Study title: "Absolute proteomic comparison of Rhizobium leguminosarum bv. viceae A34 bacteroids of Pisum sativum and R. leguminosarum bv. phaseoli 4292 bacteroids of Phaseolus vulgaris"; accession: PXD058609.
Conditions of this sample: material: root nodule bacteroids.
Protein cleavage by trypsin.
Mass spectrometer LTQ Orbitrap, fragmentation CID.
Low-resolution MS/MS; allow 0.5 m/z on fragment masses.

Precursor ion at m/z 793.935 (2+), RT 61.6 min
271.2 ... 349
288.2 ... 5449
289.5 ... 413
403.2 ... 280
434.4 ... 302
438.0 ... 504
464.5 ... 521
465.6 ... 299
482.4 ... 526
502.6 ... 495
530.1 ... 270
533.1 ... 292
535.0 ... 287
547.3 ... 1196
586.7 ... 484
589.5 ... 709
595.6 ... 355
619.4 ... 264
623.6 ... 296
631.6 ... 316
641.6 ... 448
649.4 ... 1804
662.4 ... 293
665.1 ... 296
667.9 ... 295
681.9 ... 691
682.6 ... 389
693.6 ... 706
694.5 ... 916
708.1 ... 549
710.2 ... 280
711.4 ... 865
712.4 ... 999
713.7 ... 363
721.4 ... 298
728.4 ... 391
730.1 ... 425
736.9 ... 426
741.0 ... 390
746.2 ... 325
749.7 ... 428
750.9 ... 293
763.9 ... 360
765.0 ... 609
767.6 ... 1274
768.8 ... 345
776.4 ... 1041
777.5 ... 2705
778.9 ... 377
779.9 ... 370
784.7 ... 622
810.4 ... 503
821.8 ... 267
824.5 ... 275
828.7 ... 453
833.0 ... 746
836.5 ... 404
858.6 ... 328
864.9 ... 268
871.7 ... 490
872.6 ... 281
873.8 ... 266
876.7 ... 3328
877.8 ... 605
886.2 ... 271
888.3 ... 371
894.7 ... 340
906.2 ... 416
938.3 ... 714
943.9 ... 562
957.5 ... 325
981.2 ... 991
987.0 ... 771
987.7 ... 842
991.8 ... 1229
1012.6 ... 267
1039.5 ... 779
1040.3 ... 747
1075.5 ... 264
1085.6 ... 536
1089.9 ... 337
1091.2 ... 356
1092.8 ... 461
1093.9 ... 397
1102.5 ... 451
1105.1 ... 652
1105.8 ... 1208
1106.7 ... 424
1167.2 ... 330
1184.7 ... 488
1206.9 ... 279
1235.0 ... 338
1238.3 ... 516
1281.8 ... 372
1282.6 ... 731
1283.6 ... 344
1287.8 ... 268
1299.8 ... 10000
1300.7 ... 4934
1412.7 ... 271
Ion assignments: y2 +LR 288.2, y3 +D 403.2, y5 +FV 649.4, y6 +K 777.5, y7 +V 876.7, y8 +D 991.8, y9 +N 1105.8, b4 482.4, b6 +ND 711.4, b7 +V 810.4, b9 +KF 1085.6, b10 +V 1184.7, b11 +D 1299.8, b12 +L 1412.7, y7-H2O 858.6, b6-NH3 694.5, b11-NH3 1282.6, y7 M+1 877.8, y9 M+1 1106.7, b11-NH3 M+1 1283.6, b11 M+1 1300.7
First choice: (pyro)-QIKENDVKFVDLR
Match confidence: 0.99
Calculated mass: 1585.8464 Da; Bonds covered: 9 of 12; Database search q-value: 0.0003; Taxon: Rhizobium leguminosarum; Order taken from the database: Q1-E4